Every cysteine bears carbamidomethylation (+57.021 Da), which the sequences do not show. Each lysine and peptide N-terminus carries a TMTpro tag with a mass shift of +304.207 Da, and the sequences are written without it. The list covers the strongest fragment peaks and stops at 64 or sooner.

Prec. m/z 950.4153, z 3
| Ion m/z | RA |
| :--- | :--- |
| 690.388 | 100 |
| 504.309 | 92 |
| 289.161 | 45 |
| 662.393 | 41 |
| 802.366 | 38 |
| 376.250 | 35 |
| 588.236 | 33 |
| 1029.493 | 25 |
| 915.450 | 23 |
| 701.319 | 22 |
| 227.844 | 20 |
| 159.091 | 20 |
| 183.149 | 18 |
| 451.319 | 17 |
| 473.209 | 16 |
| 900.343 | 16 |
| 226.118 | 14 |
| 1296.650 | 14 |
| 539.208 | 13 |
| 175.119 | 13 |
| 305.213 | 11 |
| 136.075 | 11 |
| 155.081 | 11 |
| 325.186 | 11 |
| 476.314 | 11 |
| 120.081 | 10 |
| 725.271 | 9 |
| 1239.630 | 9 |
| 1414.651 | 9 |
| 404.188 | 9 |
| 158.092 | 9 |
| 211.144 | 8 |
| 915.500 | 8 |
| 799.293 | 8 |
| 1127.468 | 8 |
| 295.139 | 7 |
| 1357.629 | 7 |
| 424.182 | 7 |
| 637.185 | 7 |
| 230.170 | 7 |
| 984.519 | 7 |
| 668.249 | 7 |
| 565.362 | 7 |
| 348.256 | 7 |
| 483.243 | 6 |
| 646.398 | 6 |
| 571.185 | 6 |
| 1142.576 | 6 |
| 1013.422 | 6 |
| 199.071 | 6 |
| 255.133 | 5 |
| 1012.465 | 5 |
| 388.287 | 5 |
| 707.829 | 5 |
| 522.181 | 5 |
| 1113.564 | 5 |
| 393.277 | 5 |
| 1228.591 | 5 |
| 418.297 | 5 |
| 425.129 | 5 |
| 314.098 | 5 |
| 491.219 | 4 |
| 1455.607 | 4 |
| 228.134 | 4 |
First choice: AQWPQS(ph)EDEGPLNLTLDS(ph)DGGR
ID confidence: almost certain
Modified residues: phosphorylation on S6 and phosphorylation on S18; Chemical formula: C108[13C]7H180N30[15N]2O48P2; Monoisotopic mass: 2848.2279 Da; Intensity explained: 80%; Bonds covered: 13 of 21; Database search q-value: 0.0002; Precursor neutral mass: 2848.224 Da
Fragment matches: 155.081 [GP internal] | 158.092 [y1-NH3] | 159.091 [imm W] | 175.119 [y1] | 183.149 [PL-CO internal] | 211.144 [PL internal] | 226.118 [PQ internal] | 228.134 [LN internal] | 289.161 [y3] | 305.213 [tag ion] | 325.186 [PLN internal] | 348.256 [a1] | 376.250 [b1] | 404.188 [y4] | 473.209 [y5-H3PO4] | 476.314 [a2] | 504.309 [b2] | 571.185 [y5] | 588.236 [y6-H3PO4] | 637.185 [PQS(ph)ED internal] | 662.393 [a3] | 690.388 [b3] | 701.319 [y7-H3PO4] | 799.293 [y7] | 802.366 [y8-H3PO4] | 900.343 [y8] | 915.450 [y9-H3PO4] | 915.500 [b5] | 984.519 [b6-H3PO4] | 1013.422 [y9] | 1029.493 [y10-H3PO4] | 1113.564 [b7-H3PO4] | 1127.468 [y10] | 1142.576 [y11-H3PO4] | 1228.591 [b8-H3PO4] | 1239.630 [y12-H3PO4] | 1296.650 [y13-H3PO4] | 1357.629 [b9-H3PO4] | 1414.651 [b10-H3PO4] | 1455.607 [b9]

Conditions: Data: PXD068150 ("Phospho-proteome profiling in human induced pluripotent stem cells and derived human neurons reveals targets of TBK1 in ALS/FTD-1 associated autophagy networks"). Organism: Homo sapiens. Sample conditions: method: TMTpro 18-plex, Orbitrap HCD MS2. The enzyme used for digestion was trypsin. The fragmentation method was HCD.